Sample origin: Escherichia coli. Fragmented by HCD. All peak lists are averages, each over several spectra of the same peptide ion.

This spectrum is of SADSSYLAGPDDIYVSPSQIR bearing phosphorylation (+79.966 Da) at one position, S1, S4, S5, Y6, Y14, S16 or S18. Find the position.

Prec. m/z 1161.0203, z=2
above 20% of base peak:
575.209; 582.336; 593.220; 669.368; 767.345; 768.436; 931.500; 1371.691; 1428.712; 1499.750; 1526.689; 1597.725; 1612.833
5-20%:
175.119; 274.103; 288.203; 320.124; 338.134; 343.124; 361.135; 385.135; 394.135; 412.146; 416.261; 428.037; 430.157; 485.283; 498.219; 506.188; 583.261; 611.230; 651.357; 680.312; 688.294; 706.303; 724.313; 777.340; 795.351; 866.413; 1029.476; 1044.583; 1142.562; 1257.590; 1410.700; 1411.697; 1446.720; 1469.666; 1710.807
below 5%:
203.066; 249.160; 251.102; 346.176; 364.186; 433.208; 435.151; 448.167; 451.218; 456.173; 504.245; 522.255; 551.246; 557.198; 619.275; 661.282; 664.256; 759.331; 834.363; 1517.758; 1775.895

Compatible with y4 at 583.261 and y5 at 680.312: S18. Not compatible: S16. The fragment evidence, y5 at 680.312, y6 at 767.345 and y7 at 866.413, agrees with S18 but not with Y14. S18, not Y6, is consistent with y6 at 767.345, y13 at 1526.689 and y14 at 1597.725. The answer is S18, corresponding to SADSSYLAGPDDIYVSPS[Phospho]QIR.

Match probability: 0.99
Peak identities: 175.119 is y1, 203.066 is internal-DS, 251.102 is internal-SY, 274.103 is b3, 288.203 is y2, 320.124 is internal-SSY-H2O, 338.134 is internal-SSY, 343.124 is b4-H2O, 346.176 is internal-SYL-H2O, 361.135 is b4, 364.186 is internal-SYL, 385.135 is internal-GPDD, 416.261 is y3, 430.157 is b5-H2O, 448.167 is b5, 451.218 is internal-SSYL, 485.283 is y4-H3PO4, 582.336 is y5-H3PO4, 583.261 is y4, 593.220 is b6-H2O, 611.230 is b6, 669.368 is y6-H3PO4, 680.312 is y5, 706.303 is b7-H2O, 724.313 is b7, 767.345 is y6, 768.436 is y7-H3PO4, 777.340 is b8-H2O, 795.351 is b8, 834.363 is b9-H2O, 866.413 is y7, 931.500 is y8-H3PO4, 1029.476 is y8, 1044.583 is y9-H3PO4, 1142.562 is y9, 1257.590 is y10, 1371.691 is y12-H3PO4, 1428.712 is y13-H3PO4, 1469.666 is y12, 1499.750 is y14-H3PO4, 1526.689 is y13, 1597.725 is y14, 1612.833 is y15-H3PO4, 1710.807 is y15, 1775.895 is y16-H3PO4